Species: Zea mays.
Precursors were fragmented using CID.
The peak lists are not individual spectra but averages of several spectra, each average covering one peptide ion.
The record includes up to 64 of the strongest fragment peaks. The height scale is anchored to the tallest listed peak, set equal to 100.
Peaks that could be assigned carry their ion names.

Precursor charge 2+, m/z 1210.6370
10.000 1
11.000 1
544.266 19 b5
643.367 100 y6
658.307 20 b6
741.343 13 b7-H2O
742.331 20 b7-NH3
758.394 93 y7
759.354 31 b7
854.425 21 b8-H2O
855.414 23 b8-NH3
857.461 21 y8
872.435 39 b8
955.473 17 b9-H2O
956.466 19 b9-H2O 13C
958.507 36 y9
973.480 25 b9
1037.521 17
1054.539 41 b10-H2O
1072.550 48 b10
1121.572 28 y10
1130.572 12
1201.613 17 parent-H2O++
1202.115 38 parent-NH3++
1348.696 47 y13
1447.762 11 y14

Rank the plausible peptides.
LSTNQNTLTVGGLYTVDPQTAVK
Match probability: 99%